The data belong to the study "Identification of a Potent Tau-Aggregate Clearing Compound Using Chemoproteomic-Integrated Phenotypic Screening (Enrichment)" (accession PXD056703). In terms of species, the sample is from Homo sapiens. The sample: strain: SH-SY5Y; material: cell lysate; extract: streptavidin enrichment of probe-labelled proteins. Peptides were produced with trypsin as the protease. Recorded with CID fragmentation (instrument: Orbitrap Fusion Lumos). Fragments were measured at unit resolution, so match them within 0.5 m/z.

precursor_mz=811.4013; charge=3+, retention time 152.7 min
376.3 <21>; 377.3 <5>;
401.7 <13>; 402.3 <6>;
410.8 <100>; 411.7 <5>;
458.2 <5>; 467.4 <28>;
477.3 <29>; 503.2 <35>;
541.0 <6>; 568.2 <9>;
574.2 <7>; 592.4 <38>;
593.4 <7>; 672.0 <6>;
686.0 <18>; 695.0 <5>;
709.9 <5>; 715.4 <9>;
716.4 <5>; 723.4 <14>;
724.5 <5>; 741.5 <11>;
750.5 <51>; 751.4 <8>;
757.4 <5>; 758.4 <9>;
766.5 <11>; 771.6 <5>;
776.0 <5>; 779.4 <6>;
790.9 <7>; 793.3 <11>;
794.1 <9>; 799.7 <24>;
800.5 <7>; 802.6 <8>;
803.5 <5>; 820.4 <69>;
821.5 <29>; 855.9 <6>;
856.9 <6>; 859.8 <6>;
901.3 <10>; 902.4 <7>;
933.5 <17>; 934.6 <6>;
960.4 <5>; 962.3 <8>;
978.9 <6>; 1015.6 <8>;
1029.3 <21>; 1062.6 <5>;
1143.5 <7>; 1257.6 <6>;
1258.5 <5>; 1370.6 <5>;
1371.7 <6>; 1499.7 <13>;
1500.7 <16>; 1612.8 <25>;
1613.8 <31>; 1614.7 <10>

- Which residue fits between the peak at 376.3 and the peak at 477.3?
  Measured gap 101.0 versus residue mass 101.0: a match to threonine (T).

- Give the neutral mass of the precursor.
  M = (m/z − 1.00728) × 3 = 2431.182 Da.

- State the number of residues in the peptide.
  Residue count: 19.

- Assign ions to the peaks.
    376.3 y1
  377.3 y1 13C
  410.8 y5²⁺
  467.4 y6²⁺
  477.3 y2
  568.2 b5
  592.4 y3
  593.4 y3 13C
  686.0 b12²⁺
  709.9 y10²⁺
  715.4 b6
  716.4 b6 13C
  723.4 y4
  724.5 y4 13C
  741.5 b13-H2O²⁺
  750.5 b13²⁺
  757.4 y11-H2O²⁺
  766.5 y11²⁺
  820.4 y5
  821.5 y5 13C
  901.3 b8
  902.4 b8 13C
  933.5 y6
  934.6 y6 13C
  1029.3 b18²⁺
  1062.6 y7
  1143.5 b10
  1257.6 b11
  1258.5 b11 13C
  1370.6 b12
  1499.7 b13
  1612.8 b14
  1613.8 b14 13C

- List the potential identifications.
  EYFGAFGEIENIELPMDTK[TMT6plex] - very high